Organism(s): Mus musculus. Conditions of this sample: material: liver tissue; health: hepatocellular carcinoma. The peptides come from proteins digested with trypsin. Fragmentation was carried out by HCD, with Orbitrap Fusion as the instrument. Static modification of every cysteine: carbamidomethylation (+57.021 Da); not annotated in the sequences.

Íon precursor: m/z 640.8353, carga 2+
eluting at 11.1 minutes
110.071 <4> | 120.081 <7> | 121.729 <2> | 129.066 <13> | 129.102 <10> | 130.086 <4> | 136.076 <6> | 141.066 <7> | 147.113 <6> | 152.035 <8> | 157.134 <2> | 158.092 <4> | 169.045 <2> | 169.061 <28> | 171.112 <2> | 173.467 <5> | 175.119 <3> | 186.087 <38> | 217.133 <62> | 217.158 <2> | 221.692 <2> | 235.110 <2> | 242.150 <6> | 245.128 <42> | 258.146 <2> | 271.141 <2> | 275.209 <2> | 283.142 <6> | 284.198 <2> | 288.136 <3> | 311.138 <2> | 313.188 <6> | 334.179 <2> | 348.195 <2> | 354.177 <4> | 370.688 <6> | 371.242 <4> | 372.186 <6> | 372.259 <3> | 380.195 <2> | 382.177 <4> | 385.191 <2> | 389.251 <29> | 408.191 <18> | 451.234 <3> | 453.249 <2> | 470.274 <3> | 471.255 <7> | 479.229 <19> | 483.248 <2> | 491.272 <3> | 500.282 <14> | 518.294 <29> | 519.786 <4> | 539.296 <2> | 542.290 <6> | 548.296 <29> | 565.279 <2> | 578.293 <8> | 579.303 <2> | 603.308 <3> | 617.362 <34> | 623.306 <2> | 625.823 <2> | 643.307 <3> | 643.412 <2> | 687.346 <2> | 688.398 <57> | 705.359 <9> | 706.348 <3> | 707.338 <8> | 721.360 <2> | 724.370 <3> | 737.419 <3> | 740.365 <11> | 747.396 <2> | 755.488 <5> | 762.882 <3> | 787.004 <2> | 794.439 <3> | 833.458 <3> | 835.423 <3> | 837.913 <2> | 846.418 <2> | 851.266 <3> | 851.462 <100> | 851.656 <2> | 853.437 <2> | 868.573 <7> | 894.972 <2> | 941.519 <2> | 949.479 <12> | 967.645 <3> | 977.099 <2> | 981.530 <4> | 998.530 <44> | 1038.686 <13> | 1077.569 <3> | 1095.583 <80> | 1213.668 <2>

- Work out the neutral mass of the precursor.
  1279.656 Da, calculated as (m/z − 1.00728) × 2.

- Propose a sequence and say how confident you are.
    GQPFYAVEK[GG]K (99%)

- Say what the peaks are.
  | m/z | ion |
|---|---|
| 851.462 | y6 |
| 1095.583 | y8 |
| 217.133 | internal PF-CO |
| 688.398 | y5 |
| 998.530 | y7 |
| 245.128 | internal PF |
| 186.087 | b2 |
| 617.362 | y4 |
| 389.251 | y2 |
| 548.296 | y8^2+ |
| 518.294 | y3 |
| 169.061 | b2-NH3 |
| 479.229 | internal PFYA |
| 408.191 | internal PFY |
| 500.282 | y3-H2O |
| 129.102 | y1-H2O |
| 707.338 | internal PFYAVE |
| 471.255 | internal VEK[GG] |
| 120.081 | imm F |
| 136.076 | imm Y |
| 147.113 | y1 |
| 372.186 | internal EK[GG] |
| 283.142 | b3 |
| 542.290 | internal AVEK[GG] |
| 354.177 | internal EK[GG]-H2O |
| 158.092 | a2 |
| 371.242 | y2-H2O |
| 382.177 | internal FYA |
| 130.086 | y1-NH3 |
| 833.458 | y6-H2O |
| 1077.569 | y8-H2O |
| 539.296 | y8-H2O^2+ |
| 311.138 | internal FY |
| 453.249 | internal VEK[GG]-H2O |
| 235.110 | internal YA |
| 171.112 | internal AV |

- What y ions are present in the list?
  y1, y2, y3, y4, y5, y6, y7 and y8.